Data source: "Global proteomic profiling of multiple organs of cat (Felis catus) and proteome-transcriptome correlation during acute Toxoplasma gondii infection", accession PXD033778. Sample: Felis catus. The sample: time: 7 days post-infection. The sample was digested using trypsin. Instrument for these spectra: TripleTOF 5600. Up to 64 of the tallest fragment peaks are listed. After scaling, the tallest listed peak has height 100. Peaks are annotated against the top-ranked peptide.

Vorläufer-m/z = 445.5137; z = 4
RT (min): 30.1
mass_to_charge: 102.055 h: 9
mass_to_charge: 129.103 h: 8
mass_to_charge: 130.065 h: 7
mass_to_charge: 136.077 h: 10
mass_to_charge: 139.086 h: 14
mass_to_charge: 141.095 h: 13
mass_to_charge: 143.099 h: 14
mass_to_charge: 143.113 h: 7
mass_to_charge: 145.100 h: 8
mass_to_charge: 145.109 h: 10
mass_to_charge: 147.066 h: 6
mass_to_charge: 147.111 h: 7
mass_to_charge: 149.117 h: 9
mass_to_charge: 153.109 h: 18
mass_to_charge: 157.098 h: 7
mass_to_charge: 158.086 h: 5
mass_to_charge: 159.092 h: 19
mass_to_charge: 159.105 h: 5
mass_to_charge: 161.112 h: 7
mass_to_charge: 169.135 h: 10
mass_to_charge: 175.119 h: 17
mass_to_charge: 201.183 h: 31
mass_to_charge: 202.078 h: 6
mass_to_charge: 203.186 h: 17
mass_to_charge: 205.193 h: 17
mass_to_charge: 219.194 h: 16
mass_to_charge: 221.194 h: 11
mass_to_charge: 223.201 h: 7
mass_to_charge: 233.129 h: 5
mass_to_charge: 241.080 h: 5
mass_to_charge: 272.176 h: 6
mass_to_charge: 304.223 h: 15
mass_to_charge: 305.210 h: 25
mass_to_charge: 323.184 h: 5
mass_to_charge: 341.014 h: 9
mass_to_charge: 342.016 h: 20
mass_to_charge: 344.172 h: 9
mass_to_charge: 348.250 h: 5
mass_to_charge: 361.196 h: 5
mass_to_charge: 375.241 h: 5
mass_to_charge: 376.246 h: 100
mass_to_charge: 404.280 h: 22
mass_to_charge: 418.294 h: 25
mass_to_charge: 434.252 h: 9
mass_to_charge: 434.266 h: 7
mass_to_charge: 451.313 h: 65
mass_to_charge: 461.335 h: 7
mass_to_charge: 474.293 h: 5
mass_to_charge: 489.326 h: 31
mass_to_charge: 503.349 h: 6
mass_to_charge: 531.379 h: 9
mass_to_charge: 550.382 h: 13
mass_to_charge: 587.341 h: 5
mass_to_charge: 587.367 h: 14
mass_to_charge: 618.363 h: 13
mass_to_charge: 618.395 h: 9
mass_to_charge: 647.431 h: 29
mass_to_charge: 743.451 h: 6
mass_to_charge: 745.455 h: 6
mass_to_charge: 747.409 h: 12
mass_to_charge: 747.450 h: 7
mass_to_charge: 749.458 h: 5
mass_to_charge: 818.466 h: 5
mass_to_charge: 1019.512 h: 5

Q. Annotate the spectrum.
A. cleaved tag 305.21; a1 348.25; b1 376.25; y1 451.31; a2 461.34; b2 489.33; y2 550.38; b3 618.36; y3 647.43; b4 747.41; b7 1019.51

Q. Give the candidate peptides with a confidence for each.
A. {"(+304.21)-ALEEASNLPVK(+304.21)": "almost certain"}